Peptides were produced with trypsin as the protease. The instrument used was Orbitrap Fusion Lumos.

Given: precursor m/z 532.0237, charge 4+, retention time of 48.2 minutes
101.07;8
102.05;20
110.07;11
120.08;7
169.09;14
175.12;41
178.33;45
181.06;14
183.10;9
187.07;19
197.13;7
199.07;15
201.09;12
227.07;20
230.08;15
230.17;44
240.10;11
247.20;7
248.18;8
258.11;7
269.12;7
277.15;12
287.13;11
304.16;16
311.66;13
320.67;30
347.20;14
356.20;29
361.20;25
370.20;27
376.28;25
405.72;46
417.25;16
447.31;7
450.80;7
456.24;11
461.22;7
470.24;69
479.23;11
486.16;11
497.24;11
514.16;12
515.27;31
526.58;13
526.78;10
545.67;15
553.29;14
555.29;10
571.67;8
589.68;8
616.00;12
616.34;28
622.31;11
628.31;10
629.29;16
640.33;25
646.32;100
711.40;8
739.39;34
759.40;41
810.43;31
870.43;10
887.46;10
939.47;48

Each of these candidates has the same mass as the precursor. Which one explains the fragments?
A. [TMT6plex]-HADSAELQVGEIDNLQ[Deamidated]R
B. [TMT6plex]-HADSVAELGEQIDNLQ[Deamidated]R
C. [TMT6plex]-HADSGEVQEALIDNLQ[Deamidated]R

The answer is B, [TMT6plex]-HADSVAELGEQIDNLQ[Deamidated]R. Matches among the b and y ions: 9 for A, 18 for B and 9 for C.

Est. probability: 99%
Peak assignments: y5 (646.32); b7++ (470.24); b7 (939.47); b6++ (405.72); cleaved tag (230.17); y1 (175.12); y6 (759.40); b5 (739.39); b6 (810.43); b4++ (320.67); b5++ (370.20); b5-H2O++ (361.20); b4 (640.33); immonium E (102.05); int. AD (187.07); y3 (417.25); y2 (304.16); y5-NH3 (629.29); int. DN (230.08); b3 (553.29); b4-H2O++ (311.66); b3++ (277.15); int. AE (201.09); y2-NH3 (287.13); int. IDNL (456.24); immonium H (110.07); b4-H2O (622.31); int. EQ-H2O (240.10); y7-NH3 (870.43); y7 (887.46); b8++ (526.78); y5-H2O (628.31); b9++ (555.29); a5 (711.40); immonium Q (101.07); int. EQ (258.11)